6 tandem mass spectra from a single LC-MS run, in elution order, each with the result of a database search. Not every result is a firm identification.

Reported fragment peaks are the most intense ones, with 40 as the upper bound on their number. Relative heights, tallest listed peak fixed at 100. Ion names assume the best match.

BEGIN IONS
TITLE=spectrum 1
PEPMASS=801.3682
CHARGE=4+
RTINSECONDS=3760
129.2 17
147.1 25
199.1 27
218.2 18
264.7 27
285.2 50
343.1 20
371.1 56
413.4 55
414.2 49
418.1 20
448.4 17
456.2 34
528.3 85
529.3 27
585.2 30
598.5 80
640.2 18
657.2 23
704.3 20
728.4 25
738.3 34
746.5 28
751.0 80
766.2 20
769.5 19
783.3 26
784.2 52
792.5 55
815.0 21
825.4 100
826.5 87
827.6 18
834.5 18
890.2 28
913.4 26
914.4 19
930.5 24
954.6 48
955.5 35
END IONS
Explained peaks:
ion	m/z
y8	825.4
y5	528.3
y12++	598.5
y8++ or y4-H2O	413.4
b2	285.2
b16++	954.6
b15++	890.2
y5 isotope	529.3
y5++	264.7
y7	728.4
y6 or y19+++	657.2
Best candidate: FHEYLDGDKQEGAC[Carbamidomethyl]QEVPTGDPAEPGAKR via the M+1 peak (confidence 0.85)
Modifications: carbamidomethylation on C14; Bond coverage: 7 of 28; Species: Mus musculus

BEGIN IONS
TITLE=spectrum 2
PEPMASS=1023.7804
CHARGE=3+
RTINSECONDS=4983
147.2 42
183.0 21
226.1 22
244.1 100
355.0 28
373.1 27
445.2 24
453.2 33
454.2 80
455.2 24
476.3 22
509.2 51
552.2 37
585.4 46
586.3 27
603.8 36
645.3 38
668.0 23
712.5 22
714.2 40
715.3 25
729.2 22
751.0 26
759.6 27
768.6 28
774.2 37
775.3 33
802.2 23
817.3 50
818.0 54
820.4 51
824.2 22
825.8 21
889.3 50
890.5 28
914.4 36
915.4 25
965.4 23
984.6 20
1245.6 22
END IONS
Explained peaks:
ion	m/z
y2	244.1
y4	454.2
b7	889.3
y5	585.4
y1	147.2
y6	714.2
b5	645.3
b6	774.2
y8	914.4
b7 isotope	890.5
y8 isotope	915.4
y4 isotope	455.2
b7++	445.2
y11	1245.6
y2-H2O	226.1
Best candidate: TREEEEDSTM[Oxidation]EAGDQVSEDTVEMPLPK via the M+1 peak (confidence 0.90)
Modifications: oxidation on M10; Bond coverage: 10 of 26; Species: Mus musculus

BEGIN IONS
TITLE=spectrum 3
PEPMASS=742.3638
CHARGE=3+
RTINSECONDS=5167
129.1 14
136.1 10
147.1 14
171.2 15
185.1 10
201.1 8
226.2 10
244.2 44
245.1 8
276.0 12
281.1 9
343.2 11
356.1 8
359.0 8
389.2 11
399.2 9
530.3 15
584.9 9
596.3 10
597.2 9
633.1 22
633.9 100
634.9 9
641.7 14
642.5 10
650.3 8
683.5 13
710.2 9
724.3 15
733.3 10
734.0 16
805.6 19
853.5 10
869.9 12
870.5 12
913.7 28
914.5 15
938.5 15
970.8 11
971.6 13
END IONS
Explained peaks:
ion	m/z
y2	244.2
y15++	913.7
y13++	805.6
y8	938.5
b2	171.2
y1	147.1
y1-H2O	129.1
y11++ or b12-H2O++	683.5
y14++	869.9
y3	343.2
y16++	970.8
y2-H2O	226.2
imm. Y	136.1
b4	399.2
Best candidate: LGLDSEEDYYTPQRVDVPK via the M+1 peak (confidence 0.99)
Modifications: none; Bond coverage: 9 of 18; Species: Mus musculus

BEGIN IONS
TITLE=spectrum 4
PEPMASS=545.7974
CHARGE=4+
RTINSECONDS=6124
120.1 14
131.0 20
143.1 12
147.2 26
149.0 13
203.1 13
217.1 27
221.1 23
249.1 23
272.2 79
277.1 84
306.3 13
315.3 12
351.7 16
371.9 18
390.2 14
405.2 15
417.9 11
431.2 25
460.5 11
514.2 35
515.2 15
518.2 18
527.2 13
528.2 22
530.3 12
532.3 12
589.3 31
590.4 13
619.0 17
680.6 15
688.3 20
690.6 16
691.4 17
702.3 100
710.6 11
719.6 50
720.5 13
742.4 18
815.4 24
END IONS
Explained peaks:
ion	m/z
b2	277.1
y13++ or b13++	719.6
b4-H2O	514.2
b3++	217.1
a2	249.1
y6 or b6	742.4
a3	405.2
b4-H2O isotope	515.2
imm. F	120.1
b4	532.3
b5++	315.3
y4	530.3
Best candidate: EFRVPLGPGLHAYPDELIR via the M+1 peak (confidence 0.80)

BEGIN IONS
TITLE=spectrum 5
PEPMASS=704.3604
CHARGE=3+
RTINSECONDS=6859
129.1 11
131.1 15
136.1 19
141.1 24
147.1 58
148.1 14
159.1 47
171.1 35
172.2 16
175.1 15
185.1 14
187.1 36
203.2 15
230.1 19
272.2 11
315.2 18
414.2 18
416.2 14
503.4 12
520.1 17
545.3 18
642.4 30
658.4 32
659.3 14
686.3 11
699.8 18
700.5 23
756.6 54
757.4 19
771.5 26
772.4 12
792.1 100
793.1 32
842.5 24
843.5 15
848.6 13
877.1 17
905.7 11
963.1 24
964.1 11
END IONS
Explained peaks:
ion	m/z
y13++	792.1
y12++	756.6
a2	159.1
b2	187.1
y5	658.4
y10++ or y17+++	642.4
y6	771.5
y7	842.5
y17++	963.1
imm. Y	136.1
y11++	699.8
y4	545.3
y15++	877.1
y7 isotope	843.5
y1	175.1
y5 isotope	659.3
y3	416.2
y14++ or b16++	848.6
y6 isotope	772.4
y8++	503.4
y16++	905.7
Best candidate: GEN[Deamidated]GGLALDYDYALLELKR (confidence 0.90)
Modifications: deamidation on N3; Bond coverage: 13 of 18; Species: Mus musculus

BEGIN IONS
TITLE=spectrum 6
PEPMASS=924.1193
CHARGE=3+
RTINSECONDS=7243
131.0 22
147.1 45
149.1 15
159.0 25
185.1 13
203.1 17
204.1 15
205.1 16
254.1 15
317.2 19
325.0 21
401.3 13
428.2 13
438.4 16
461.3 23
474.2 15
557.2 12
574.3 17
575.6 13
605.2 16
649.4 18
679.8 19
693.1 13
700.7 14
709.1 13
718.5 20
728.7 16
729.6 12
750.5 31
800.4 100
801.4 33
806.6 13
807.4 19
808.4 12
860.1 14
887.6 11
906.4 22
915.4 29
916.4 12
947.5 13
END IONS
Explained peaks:
ion	m/z
y8	800.4
y1	147.1
y8 isotope	801.4
y15++	750.5
y9	915.4
y5	461.3
b15++ or y16++	807.4
y3	317.2
b5 or y13-H2O++	649.4
y6	574.3
b9-H3PO4++	474.2
b9-H3PO4	947.5
y9 isotope	916.4
Best candidate: KYDLES[Phospho]ASAILPSSALEDPELGSLGK (confidence 0.50) or KYDLESAS[Phospho]AILPSSALEDPELGSLGK (confidence 0.40)
Too few site-determining ions to place the modification firmly.
Species: Mus musculus

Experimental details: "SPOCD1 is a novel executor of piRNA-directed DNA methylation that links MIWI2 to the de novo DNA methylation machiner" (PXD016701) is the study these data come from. The sample was obtained from Mus musculus. For digestion, trypsin was used. Instrument: Orbitrap Fusion Lumos (fragmentation by HCD). The fragment scans are low resolution (about ±0.5 m/z).